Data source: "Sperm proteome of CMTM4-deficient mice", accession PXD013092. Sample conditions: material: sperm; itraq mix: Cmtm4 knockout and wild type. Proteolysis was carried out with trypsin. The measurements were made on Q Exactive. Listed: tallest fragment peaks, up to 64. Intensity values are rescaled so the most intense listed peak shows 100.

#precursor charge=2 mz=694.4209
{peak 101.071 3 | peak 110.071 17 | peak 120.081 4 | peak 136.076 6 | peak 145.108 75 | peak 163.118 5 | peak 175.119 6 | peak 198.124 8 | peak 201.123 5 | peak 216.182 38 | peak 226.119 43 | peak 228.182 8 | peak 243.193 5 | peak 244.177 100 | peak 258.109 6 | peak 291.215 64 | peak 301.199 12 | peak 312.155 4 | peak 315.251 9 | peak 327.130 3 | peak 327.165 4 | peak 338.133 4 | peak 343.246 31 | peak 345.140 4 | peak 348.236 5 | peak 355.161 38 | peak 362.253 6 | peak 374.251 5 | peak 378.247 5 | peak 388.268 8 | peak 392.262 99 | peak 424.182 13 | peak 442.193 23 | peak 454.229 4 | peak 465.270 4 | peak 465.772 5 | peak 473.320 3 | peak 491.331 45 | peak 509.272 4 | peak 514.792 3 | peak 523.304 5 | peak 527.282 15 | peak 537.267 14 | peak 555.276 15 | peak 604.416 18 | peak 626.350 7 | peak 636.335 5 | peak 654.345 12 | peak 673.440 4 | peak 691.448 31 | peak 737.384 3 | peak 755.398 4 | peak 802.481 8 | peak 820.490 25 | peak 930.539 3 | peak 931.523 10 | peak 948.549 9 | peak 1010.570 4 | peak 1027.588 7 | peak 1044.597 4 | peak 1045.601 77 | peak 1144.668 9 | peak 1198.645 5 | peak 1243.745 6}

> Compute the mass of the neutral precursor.
With 1.00728 as the proton mass, (m/z − 1.00728) × 2 = 1386.827 Da.

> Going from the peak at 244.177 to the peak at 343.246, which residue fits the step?
The interval measures 99.069 and matches valine (V), residue mass 99.068.

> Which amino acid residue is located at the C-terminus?
K (lysine).

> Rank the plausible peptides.
1. (+144.10)-VVPQESLVTK(+144.10): 0.99

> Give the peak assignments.
291.215: y1; 392.262: y2; 491.331: y3; 604.416: y4; 691.448: y5; 820.490: y6; 948.549: y7; 1045.601: y8; 523.304: y8^2; 1144.668: y9; 244.177: b1; 343.246: b2; 374.251: y2-18; 473.320: y3-18; 673.440: y5-18; 802.481: y6-18; 930.539: y7-18; 931.523: y7-17; 465.772: y7-18^2; 1027.588: y8-18; 514.792: y8-17^2; 216.182: a1; 315.251: a2; 198.124: internal PQ-28; 201.123: internal SL; 226.119: internal PQ; 258.109: internal QE; 327.130: internal QES-18; 345.140: internal QES; 355.161: internal PQE; 442.193: internal PQES; 454.229: internal VPQE; 555.276: internal PQESL; 654.345: internal PQESLV; 101.071: Imm-Q; 145.108: cleaved tag

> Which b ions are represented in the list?
b1 and b2.